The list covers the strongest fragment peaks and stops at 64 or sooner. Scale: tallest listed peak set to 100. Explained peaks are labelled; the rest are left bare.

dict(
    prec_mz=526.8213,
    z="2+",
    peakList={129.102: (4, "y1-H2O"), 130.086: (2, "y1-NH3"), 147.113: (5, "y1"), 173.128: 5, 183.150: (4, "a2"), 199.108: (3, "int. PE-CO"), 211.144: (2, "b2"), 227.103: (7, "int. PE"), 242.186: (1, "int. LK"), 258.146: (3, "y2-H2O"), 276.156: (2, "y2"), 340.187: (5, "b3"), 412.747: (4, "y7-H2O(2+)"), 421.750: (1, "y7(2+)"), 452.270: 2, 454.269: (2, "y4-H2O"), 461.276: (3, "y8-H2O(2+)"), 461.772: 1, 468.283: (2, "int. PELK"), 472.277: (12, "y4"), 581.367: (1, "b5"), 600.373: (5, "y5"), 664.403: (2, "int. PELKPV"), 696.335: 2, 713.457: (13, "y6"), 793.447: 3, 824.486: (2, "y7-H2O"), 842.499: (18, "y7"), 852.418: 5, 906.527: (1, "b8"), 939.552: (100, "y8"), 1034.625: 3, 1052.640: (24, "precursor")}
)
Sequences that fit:
- LPELKPVEK, 0.99
Modifications: none
Intensity explained: 91%
Bonds covered: 7 of 8

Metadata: The study's record names Spodoptera frugiperda and Trichoplusia ni. Recorded for this sample: strain: High Five; material: cells; extract: tryptic peptides, high pH reversed-phase prefractionated; method: MaxQuant Andromeda peak list, HCD FTMS. Digestion was done with trypsin. Fragment m/z values are singly charged equivalents where a charge could be assigned, and as recorded otherwise.